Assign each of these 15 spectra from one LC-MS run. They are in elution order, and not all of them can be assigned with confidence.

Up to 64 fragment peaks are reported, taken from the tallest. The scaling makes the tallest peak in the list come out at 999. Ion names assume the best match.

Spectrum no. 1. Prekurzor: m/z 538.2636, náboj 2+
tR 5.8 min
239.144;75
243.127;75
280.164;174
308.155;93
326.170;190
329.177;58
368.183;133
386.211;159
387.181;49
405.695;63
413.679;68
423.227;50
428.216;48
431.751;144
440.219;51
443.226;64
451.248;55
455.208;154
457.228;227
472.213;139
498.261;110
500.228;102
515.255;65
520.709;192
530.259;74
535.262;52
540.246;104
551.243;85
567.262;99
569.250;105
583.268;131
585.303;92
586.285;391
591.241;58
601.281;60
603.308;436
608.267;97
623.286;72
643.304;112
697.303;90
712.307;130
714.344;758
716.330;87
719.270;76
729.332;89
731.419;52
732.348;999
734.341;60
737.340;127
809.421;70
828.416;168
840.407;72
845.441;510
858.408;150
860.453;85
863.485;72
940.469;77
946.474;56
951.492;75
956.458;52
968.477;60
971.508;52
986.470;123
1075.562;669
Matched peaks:
| m/z | ion |
|---|---|
| 326.170 | b3-H2O |
| 329.177 | y3-NH3 |
| 423.227 | y7++ |
| 455.208 | b4-H2O |
| 583.268 | b5-H2O |
| 585.303 | y5-H2O |
| 586.285 | y5-NH3 |
| 601.281 | b5 |
| 603.308 | y5 |
| 712.307 | b6-H2O |
| 714.344 | y6-H2O |
| 732.348 | y6 |
| 828.416 | y7-NH3 |
| 840.407 | b7-H2O |
| 845.441 | y7 |
| 858.408 | b7 |
| 946.474 | y8 |
| 968.477 | b8-H2O |
| 986.470 | b8 |
Peptide: ETIEQEKQA
How sure: 0.99
Explained intensity: 50% | Backbone bonds with an ion: 7 of 8 | Cleavage: one end was not made by the enzyme

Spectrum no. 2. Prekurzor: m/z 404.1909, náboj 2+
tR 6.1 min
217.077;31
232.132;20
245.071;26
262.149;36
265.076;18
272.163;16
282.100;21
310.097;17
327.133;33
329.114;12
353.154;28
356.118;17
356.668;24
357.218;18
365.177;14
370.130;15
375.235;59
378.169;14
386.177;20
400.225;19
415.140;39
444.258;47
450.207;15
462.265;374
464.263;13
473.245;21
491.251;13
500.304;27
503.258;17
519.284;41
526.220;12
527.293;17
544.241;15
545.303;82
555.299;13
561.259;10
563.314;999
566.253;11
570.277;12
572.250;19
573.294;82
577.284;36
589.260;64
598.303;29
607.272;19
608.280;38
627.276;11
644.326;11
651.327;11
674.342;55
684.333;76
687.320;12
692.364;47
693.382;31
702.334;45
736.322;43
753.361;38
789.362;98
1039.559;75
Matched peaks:
| m/z | ion |
|---|---|
| 262.149 | y2 |
| 357.218 | y3-H2O |
| 375.235 | y3 |
| 415.140 | b4-H2O |
| 444.258 | y4-H2O |
| 462.265 | y4 |
| 545.303 | y5-H2O |
| 563.314 | y5 |
| 674.342 | y6-H2O |
| 692.364 | y6 |
Peptide: DETSLSR
How sure: 0.99
Explained intensity: 57% | Backbone bonds with an ion: 5 of 6

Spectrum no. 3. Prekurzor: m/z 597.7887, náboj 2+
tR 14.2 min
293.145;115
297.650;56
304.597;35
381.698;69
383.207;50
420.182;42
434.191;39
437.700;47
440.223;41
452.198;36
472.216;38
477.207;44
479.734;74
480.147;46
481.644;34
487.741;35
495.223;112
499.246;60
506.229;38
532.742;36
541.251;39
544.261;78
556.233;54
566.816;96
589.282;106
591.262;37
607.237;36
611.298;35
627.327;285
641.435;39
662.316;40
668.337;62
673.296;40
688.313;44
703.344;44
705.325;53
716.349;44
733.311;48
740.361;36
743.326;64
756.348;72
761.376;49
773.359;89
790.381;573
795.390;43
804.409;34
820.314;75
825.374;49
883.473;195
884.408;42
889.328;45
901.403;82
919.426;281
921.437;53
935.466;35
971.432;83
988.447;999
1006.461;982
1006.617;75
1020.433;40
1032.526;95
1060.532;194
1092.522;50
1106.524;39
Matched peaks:
| m/z | ion |
|---|---|
| 495.223 | b8-NH3++ |
| 544.261 | b9-H2O++ |
| 589.282 | prec-NH3++ |
| 627.327 | b5 |
| 773.359 | b6-NH3 |
| 790.381 | b6 |
| 901.403 | b7-H2O |
| 919.426 | b7 |
| 988.447 | b8-H2O |
| 1006.461 | b8 |
Peptide: DVRQQYESVA
How sure: 0.55
Not ruled out: other, 0.45

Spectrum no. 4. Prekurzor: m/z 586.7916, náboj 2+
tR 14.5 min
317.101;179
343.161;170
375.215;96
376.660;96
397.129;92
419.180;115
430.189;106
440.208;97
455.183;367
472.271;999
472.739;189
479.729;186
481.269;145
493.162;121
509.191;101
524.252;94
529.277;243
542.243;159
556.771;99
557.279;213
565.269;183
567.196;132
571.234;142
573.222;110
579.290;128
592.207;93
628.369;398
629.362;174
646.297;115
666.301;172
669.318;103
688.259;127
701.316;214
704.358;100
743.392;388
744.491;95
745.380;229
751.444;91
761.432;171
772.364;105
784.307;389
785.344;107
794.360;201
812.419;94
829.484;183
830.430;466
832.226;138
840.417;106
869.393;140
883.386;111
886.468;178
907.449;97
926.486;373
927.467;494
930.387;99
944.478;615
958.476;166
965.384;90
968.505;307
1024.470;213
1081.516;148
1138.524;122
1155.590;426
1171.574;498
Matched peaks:
| m/z | ion |
|---|---|
| 343.161 | b3 |
| 430.189 | b4 |
| 472.271 | y4 |
| 628.369 | y6 |
| 701.316 | b7 |
| 743.392 | y7 |
| 812.419 | y8-H2O |
| 830.430 | y8 |
Peptide: NLDSDGVPVEK
How sure: 0.65
Not ruled out: other, 0.35

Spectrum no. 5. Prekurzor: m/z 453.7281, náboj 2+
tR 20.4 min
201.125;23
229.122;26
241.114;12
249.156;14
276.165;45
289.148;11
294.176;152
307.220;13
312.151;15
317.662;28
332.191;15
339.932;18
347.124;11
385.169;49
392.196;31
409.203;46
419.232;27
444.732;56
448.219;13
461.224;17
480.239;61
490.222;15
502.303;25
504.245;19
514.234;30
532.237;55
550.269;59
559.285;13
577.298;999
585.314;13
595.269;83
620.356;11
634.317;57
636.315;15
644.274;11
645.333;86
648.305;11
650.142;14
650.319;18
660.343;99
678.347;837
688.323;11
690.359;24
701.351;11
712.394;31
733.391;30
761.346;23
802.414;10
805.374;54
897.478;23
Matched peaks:
| m/z | ion |
|---|---|
| 201.125 | a2 |
| 229.122 | b2 |
| 276.165 | y2-H2O |
| 289.148 | y5++ |
| 294.176 | y2 |
| 312.151 | b3-H2O |
| 385.169 | TPAD internal |
| 409.203 | y3 |
| 444.732 | prec-H2O++ |
| 480.239 | y4 |
| 559.285 | y5-H2O |
| 577.298 | y5 |
| 595.269 | b6-H2O |
| 660.343 | y6-H2O |
| 678.347 | y6 |
Peptide: DITPADFK
How sure: 0.99
Explained intensity: 75% | Backbone bonds with an ion: 5 of 7 | Cleavage: one end was not made by the enzyme

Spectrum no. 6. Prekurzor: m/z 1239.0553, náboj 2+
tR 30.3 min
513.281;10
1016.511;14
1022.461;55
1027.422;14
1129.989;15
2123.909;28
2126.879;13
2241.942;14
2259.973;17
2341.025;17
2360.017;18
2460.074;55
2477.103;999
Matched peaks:
| m/z | ion |
|---|---|
| 513.281 | b4 |
| 1129.989 | b20++ |
| 2241.942 | b20-NH3 |
| 2360.017 | b21 |
| 2477.103 | prec |
Peptide: ERNLPSDNQDLGLDGQEDDFTV
How sure: 0.60
Not ruled out: other, 0.40

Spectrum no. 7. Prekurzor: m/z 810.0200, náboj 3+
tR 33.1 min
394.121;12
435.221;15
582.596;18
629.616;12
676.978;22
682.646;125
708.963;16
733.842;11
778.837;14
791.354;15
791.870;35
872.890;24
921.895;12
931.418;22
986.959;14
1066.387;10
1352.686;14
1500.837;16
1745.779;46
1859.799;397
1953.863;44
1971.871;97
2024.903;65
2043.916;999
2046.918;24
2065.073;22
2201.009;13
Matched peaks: none made
Peptide: unknown

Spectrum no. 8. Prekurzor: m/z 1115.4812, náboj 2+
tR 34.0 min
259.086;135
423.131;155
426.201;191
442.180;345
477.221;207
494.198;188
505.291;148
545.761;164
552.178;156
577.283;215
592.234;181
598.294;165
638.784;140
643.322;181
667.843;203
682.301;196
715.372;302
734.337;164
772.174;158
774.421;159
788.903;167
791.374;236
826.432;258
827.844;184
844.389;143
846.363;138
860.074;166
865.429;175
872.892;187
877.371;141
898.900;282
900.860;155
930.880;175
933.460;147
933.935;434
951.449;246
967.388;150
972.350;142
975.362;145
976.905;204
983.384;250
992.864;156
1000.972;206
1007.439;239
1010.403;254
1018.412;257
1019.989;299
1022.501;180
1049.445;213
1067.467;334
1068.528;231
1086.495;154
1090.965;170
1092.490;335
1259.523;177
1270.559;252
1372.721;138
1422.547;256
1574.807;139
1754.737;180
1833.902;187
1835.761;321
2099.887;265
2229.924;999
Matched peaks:
| m/z | ion |
|---|---|
| 477.221 | y4 |
| 592.234 | b6 |
| 791.374 | y7 |
| 1422.547 | b13-NH3 |
Peptide: GDFSNANNNDNIYSQVSEEL
How sure: 0.60
Not ruled out: other, 0.40

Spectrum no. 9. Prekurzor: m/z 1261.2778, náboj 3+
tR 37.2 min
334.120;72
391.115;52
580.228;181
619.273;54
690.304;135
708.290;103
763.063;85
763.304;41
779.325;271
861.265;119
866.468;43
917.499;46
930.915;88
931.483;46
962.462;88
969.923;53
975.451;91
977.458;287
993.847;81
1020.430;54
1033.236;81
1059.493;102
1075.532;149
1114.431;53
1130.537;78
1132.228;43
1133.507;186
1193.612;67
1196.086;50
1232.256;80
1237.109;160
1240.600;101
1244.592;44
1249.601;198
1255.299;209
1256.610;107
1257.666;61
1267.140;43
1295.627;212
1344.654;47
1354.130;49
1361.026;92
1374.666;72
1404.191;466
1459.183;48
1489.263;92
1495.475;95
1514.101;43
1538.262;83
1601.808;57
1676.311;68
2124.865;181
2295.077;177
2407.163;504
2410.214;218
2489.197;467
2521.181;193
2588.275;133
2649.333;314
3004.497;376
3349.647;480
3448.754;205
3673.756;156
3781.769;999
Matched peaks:
| m/z | ion |
|---|---|
| 334.120 | y3 |
| 580.228 | y5 |
| 708.290 | y6 |
| 779.325 | y7 |
| 975.451 | y9 |
| 1133.507 | y11 |
| 1196.086 | y22++ |
| 1244.592 | y23++ |
| 1255.299 | prec-H2O+++ |
| 1344.654 | b25-H2O++ |
| 1374.666 | y13 |
| 1404.191 | b26++ |
| 1459.183 | y27++ |
| 1601.808 | b30++ |
| 2295.077 | b21 |
| 2649.333 | b24 |
| 3349.647 | b31 |
| 3448.754 | b32 |
Peptide: EEIPPADLSDQVPDTESETKILLQGTPVAQM[Oxidation]VEDA
How sure: 0.90
Explained intensity: 32% | Backbone bonds with an ion: 12 of 34 | Cleavage: one end was not made by the enzyme

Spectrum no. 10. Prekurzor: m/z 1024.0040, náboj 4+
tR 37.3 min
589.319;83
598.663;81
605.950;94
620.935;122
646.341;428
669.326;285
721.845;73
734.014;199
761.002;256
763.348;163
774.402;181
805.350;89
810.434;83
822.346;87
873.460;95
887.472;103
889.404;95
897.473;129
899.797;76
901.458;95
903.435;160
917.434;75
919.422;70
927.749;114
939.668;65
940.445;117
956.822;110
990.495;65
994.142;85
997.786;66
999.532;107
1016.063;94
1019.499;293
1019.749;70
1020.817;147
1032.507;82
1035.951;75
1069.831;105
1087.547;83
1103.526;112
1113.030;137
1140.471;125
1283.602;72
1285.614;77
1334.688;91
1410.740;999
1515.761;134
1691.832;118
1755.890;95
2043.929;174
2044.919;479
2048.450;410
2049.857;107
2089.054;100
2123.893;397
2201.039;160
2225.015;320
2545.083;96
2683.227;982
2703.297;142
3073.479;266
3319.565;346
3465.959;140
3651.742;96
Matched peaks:
| m/z | ion |
|---|---|
| 589.319 | y5 |
| 646.341 | y6 |
| 774.402 | y7 |
| 887.472 | y8 |
| 903.435 | b10 |
| 940.445 | y17-H2O++ |
| 1019.499 | prec-NH3++++ |
| 1019.749 | prec-NH3++++ M+1 |
| 1410.740 | y13 |
Peptide: AETPGTGAAFGGRRALPPNTSNAEENDPPTVELQGGLM[Oxidation]PR isolated at M+1
How sure: 0.40
Not ruled out: AETPGTGAAFGGRRALPPN[Deamidated]TSNAEENDPPTVELQGGLM[Oxidation]PR, 0.05; AETPGTGAAFGGRRALPPNTSN[Deamidated]AEENDPPTVELQGGLM[Oxidation]PR, 0.05; other, 0.50

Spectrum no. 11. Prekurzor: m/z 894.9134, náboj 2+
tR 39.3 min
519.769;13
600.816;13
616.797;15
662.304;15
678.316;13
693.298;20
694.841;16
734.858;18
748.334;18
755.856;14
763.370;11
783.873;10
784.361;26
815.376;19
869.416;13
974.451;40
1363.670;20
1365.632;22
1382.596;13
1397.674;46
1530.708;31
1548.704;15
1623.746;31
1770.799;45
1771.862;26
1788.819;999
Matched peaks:
| m/z | ion |
|---|---|
| 678.316 | b6 |
| 748.334 | b15++ |
| 763.370 | y8 |
| 783.873 | b16++ |
| 815.376 | b7 |
| 974.451 | y11 |
| 1382.596 | b14 |
| 1397.674 | y15 |
| 1548.704 | b16-H2O |
| 1623.746 | b17 |
| 1788.819 | prec |
Peptide: EFDGKTHPGGPGSDLAGF
How sure: 0.90
Explained intensity: 80% | Backbone bonds with an ion: 8 of 17 | Cleavage: one end was not made by the enzyme

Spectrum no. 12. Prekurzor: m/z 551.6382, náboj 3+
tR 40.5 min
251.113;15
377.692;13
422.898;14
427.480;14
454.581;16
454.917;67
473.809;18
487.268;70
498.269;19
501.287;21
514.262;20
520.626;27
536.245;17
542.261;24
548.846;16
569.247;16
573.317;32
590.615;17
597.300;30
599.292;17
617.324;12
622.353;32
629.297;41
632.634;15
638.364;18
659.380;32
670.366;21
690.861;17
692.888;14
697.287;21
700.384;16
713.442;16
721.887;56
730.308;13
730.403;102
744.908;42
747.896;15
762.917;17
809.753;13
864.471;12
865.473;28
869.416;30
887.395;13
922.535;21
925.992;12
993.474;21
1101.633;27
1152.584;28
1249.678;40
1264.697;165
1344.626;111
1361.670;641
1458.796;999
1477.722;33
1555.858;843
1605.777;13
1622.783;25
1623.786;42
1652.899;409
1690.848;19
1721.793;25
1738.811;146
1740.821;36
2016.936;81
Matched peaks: none made
Peptide: unknown

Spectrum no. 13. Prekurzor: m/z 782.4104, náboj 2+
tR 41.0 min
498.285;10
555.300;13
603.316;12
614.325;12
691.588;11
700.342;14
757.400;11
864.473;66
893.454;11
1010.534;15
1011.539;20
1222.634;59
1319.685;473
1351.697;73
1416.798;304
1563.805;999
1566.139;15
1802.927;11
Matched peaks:
| m/z | ion |
|---|---|
| 498.285 | PRFP internal |
| 555.300 | PGPRF internal |
| 700.342 | b6 |
| 864.473 | y8 |
| 1011.539 | y9 |
| 1222.634 | y11 |
| 1319.685 | y12 |
| 1351.697 | b12 |
| 1563.805 | prec |
Peptide: FPPPNFPGPRFPPP
How sure: 0.90
Explained intensity: 81% | Backbone bonds with an ion: 5 of 13 | Cleavage: one end was not made by the enzyme

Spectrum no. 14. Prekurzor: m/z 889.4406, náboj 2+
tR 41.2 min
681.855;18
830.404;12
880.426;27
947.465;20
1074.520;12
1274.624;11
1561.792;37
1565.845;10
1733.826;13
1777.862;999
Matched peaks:
| m/z | ion |
|---|---|
| 830.404 | y14-NH3++ |
| 880.426 | prec-H2O++ |
| 947.465 | b9 |
| 1074.520 | y8 |
| 1274.624 | y10 |
| 1561.792 | y13 |
| 1777.862 | prec |
Peptide: TDSISSLKDYWSTFK
How sure: 0.90
Explained intensity: 96% | Backbone bonds with an ion: 4 of 14 | Cleavage: one end was not made by the enzyme

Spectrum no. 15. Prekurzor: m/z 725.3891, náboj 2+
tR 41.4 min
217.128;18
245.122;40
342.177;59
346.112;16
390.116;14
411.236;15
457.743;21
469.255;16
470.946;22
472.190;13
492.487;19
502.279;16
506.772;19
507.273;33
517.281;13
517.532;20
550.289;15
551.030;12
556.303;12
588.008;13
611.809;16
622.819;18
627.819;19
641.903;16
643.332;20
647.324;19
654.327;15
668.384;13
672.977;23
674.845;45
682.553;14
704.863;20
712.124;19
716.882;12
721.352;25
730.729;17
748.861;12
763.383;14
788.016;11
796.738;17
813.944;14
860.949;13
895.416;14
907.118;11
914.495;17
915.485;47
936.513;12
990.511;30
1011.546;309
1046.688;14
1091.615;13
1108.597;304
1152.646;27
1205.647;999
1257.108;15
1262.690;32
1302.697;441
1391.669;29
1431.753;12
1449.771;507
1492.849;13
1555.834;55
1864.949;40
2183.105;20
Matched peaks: none made
Peptide: none found

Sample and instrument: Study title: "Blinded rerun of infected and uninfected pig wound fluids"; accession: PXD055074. Sample from Sus scrofa domesticus. Conditions of this sample: material: wound fluid from dressing; time: 24 hours post infection (day 1); extract: endogenous peptides (30 kDa filtrate). The protease used was trypsin. Instrument: timsTOF HT.